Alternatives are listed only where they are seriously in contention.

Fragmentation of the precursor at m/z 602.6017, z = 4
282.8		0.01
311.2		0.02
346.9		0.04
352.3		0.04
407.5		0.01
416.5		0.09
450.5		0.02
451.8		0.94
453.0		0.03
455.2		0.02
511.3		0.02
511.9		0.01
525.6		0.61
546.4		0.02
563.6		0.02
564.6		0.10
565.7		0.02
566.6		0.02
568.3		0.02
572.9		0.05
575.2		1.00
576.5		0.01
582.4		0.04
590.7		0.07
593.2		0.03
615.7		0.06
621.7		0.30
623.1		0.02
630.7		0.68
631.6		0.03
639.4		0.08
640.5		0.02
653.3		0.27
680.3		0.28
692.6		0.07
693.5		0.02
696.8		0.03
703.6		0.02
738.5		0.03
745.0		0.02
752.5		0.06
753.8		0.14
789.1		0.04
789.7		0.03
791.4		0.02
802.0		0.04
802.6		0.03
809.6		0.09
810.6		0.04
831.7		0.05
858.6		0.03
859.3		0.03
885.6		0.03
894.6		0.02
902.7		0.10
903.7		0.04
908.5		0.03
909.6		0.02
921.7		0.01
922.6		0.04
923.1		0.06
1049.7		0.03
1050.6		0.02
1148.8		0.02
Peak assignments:
- y1 +K[TMTpro], 451.8
- y2 +L, 564.6
- y3 +G, 621.7
- y4 +A, 692.6
- y11++, 630.7
- y12++ +V, 680.3
- y13++ +F, 753.8
- b3 +[TMTpro]-IGD, 590.7
- b4 +L, 703.6
- b5 +Q, 831.7
- b5++, 416.5
- b6 +A, 902.7
- b7 +F, 1049.7
- b7++, 525.6
- b8 +V, 1148.8
- b8++, 575.2
- b15++, 858.6
- y2 isotope, 565.7
- y4 isotope, 693.5
- b6 isotope, 903.7
- b7 isotope, 1050.6
Match: [TMTpro]-IGDLQAFVGPDAGGIAGLK[TMTpro]
Estimated probability: 99%
Modifications: a TMTpro tag on the N-terminus and a TMTpro tag on K19
Molecular formula: C97[13C]14H181N23[15N]4O31
Calculated mass: 2406.3768 Da
Backbone bonds with an ion: 10 of 18
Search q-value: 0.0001
Species: Mus musculus

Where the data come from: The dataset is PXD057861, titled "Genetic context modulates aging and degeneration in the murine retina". The sample was obtained from Mus musculus. The protease here was trypsin. MS/MS on Orbitrap Eclipse, fragmentation by CID. MS2 resolution: low (0.5 m/z tolerance).